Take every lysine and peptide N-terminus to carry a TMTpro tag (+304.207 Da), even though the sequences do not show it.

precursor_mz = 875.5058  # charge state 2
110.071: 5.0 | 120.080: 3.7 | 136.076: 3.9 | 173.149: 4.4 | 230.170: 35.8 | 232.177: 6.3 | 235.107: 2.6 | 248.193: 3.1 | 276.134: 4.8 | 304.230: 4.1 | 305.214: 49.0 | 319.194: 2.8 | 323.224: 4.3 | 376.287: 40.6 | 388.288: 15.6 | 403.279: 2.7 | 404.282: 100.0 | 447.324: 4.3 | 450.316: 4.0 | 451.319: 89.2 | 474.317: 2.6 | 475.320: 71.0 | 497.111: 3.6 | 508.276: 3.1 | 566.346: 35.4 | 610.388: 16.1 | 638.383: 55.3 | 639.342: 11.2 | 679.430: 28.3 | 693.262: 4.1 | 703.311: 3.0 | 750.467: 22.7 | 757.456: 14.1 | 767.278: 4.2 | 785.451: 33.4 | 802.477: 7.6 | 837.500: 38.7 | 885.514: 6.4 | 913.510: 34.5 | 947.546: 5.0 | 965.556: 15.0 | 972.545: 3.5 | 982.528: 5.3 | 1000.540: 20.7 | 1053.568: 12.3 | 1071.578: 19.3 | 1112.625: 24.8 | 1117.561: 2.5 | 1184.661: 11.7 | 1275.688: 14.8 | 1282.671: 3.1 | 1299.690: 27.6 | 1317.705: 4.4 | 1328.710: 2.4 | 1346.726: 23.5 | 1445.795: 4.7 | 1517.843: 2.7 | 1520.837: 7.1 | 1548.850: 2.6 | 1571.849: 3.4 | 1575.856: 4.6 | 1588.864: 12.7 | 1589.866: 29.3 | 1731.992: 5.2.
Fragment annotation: {"451.319": "y1", "566.346": "y2", "679.430": "y3", "750.467": "y4", "837.500": "y5", "965.556": "y6", "1112.625": "y7", "1275.688": "y8", "1346.726": "y9", "404.282": "b1", "475.320": "b2", "638.383": "b3", "785.451": "b4", "913.510": "b5", "1000.540": "b6", "1071.578": "b7", "1184.661": "b8", "1299.690": "b9", "947.546": "y6-H2O", "1328.710": "y9-H2O", "982.528": "b6-H2O", "1053.568": "b7-H2O", "1282.671": "b9-NH3", "376.287": "a1", "447.324": "a2", "610.388": "a3", "757.456": "a4", "885.514": "a5", "972.545": "a6", "235.107": "internal AY", "276.134": "internal FQ", "120.080": "imm. F", "136.076": "imm. Y", "305.214": "intact tag"}
Call: VAYFQSALDK (prob. 0.99)
Molecular formula: C69[13C]14H130N14[15N]4O22
Calculated monoisotopic mass: 1748.9958 Da
Explained intensity: 80%
Bonds covered: 9 of 9
Taxon: Mus musculus
Measured neutral mass: 1748.997 Da
Order not fixed by the main ion series: none

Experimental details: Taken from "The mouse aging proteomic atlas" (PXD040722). In terms of species, the sample is from Mus musculus. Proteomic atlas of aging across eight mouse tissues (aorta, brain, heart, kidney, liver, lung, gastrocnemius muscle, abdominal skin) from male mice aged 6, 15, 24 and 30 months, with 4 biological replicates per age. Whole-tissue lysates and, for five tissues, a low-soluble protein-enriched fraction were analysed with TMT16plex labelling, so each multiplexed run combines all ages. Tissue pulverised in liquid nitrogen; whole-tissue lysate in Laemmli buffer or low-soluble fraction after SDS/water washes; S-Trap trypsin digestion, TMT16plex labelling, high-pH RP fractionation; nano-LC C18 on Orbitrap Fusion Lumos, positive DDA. Protein cleavage by trypsin. The experiment used Orbitrap Fusion Lumos as its mass spectrometer.